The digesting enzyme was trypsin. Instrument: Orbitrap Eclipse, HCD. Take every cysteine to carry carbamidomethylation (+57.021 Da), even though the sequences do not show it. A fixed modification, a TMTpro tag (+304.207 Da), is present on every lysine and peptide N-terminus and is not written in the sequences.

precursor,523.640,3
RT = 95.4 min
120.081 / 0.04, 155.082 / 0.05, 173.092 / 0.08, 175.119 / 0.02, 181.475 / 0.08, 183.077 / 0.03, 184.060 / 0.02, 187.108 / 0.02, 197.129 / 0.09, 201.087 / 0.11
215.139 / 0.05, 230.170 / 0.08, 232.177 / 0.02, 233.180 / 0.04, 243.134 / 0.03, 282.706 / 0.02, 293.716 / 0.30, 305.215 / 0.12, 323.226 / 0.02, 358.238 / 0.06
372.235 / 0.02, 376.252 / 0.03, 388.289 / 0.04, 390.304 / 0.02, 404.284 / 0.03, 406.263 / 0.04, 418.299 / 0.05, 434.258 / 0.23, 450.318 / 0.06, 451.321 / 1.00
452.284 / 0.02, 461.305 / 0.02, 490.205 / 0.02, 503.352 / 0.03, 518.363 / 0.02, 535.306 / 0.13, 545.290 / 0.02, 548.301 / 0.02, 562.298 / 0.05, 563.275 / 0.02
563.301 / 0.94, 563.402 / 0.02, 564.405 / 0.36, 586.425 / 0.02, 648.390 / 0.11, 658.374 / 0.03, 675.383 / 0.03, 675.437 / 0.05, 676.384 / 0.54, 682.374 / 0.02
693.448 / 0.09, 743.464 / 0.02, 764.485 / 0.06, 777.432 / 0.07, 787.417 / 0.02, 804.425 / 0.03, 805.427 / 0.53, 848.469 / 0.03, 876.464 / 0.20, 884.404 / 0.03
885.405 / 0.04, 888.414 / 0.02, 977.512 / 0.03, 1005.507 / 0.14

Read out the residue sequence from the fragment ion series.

From precursor m/z 523.640 and charge 3+, the neutral mass comes to 1567.898 Da.

y series, reading in from the C-terminus, initial value water plus a proton (19.018):
y1 451.321: +432.303 = K(+304.21)
y2 564.405: +113.084 = L/I
y3 693.448: +129.043 = E
y4 764.485: +71.037 = A
Step from the last y ion to MH+: 804.42 = an open gap

b ions in order from the N-terminus, measured from a proton (1.007):
b1 434.258: +433.251 = E with the terminal +304.21
b2 563.301: +129.043 = E
b3 676.384: +113.083 = L/I
b4 805.427: +129.043 = E
b5 876.464: +71.037 = A
b6 1005.507: +129.043 = E
Subtract the last b ion from the whole peptide (MH+, less water): 545.39 = a mass that would fit K(+304.21) + L/I

The peptide that matches is EEIEAEIK, with a calculated mass of 1567.895 Da. Telling L from I takes more than these masses.

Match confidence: almost certain
Fragment ions:
ion	m/z
y1	451.32
b2	563.30
b3	676.38
b4	805.43
y2	564.41
b1	434.26
b5	876.46
b6	1005.51
a2	535.31
tag ion	305.22
a3	648.39
internal EA	201.09
y3	693.45
internal EA-CO	173.09
a4	777.43
y4	764.49
y3-H2O	675.44
internal EI-CO	215.14
a1	406.26
internal EA-H2O	183.08
b3-H2O	658.37
a5	848.47
a6	977.51
internal EI	243.13
b2-H2O	545.29
y2(2+)	282.71
b4-H2O	787.42